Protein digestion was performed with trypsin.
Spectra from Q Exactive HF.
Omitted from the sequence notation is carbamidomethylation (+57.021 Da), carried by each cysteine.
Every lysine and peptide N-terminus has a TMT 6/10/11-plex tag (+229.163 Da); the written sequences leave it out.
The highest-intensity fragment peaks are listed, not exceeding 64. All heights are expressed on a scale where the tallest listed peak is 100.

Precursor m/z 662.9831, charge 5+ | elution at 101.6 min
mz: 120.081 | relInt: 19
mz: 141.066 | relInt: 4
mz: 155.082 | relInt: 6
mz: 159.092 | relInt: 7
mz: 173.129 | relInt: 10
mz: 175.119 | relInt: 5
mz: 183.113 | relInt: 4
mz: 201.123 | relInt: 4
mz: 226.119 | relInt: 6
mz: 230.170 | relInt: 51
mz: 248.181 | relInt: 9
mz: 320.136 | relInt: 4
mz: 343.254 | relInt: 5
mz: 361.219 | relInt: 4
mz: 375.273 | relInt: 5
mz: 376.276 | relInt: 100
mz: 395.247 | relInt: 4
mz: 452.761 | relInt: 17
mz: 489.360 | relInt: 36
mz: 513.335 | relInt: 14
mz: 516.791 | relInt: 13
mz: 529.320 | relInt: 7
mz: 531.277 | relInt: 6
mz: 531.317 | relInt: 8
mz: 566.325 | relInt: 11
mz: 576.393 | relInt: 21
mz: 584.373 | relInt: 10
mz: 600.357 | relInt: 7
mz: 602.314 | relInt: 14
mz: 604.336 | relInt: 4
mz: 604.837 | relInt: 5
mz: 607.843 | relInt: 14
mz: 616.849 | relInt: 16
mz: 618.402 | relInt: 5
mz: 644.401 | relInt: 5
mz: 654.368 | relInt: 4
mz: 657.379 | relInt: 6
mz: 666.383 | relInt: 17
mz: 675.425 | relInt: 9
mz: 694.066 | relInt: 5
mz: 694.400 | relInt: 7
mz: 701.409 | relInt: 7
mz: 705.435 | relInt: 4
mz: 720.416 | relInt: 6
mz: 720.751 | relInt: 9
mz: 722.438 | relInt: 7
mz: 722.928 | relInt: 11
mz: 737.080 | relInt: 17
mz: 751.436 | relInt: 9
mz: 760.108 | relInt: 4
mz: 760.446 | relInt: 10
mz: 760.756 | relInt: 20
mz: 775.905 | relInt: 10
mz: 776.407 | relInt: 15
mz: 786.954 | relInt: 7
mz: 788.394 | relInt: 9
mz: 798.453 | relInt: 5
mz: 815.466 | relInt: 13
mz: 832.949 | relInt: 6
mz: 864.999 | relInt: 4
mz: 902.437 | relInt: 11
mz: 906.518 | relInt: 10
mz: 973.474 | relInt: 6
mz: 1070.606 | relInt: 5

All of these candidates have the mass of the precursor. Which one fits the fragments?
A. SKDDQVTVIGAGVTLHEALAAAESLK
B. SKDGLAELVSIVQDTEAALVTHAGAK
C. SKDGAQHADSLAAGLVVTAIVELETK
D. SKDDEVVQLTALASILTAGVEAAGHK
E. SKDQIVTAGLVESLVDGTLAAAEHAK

The answer is A, SKDDQVTVIGAGVTLHEALAAAESLK. The number of matched b and y ions is 20 for A, 2 for B, 2 for C, 6 for D and 4 for E.

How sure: high
Ion assignments: 173.129 [int VT-CO] | 183.113 [int VT-H2O] | 201.123 [int VT] | 230.170 [intact tag] | 376.276 [y1] | 395.247 [b3^2] | 452.761 [b4^2] | 489.360 [y2] | 516.791 [b5^2] | 566.325 [b6^2] | 576.393 [y3] | 607.843 [b7-H2O^2] | 616.849 [b7^2] | 657.379 [b8-H2O^2] | 666.383 [b8^2] | 694.066 [b16^3] | 694.400 [b16^3 iso1] | 705.435 [y4] | 722.928 [b9^2] | 737.080 [b17^3] | 751.436 [b10^2] | 760.446 [y21^3] | 760.756 [b18^3] | 786.954 [b11^2] | 798.453 [b19^3] | 815.466 [b12^2] | 864.999 [b13^2] | 906.518 [b14-H2O^2]